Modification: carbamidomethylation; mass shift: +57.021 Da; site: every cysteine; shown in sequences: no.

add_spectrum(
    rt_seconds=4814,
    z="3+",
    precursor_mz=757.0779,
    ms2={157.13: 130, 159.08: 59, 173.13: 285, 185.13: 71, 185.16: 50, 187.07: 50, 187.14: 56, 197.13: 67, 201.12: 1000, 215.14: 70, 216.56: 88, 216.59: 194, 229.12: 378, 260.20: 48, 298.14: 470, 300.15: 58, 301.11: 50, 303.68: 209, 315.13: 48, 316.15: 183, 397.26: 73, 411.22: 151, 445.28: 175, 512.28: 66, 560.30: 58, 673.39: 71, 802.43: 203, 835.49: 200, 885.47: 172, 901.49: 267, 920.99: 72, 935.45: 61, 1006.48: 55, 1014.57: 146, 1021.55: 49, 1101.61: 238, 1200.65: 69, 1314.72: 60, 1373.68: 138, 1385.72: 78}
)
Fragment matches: 260.20: y2, 397.26: y3, 512.28: y4, 835.49: y7, 1101.61: y9, 1200.65: y10, 1314.72: y11, 885.47: y16^2, 920.99: y17^2, 229.12: b2, 316.15: b3, 298.14: b3-H2O, 411.22: b4-H2O, 201.12: a2, 157.13: int(IA-CO), 185.13: int(IA)
ID: DISIAPSSIANVHEPLIDHIK
Certainty: firm
Alternatives: none in contention
PTMs: none | Chemical formula: C101H165N27O32 | Matched intensity: 57% | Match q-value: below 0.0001 | Taxon: Streptococcus mutans | Residues whose order the peaks leave open: D1-I2, P6-A10, H13-E14, P15-I17, I20-K21

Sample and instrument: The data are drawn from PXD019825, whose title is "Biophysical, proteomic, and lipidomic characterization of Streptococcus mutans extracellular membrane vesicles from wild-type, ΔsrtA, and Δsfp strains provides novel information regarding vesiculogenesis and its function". organism=Streptococcus mutans serotype C. The sample: material: cytoplasmic membrane; medium: Terleckyj defined medium; genotype: wild type. Protease for the digest: trypsin. MS used: Q Exactive HF.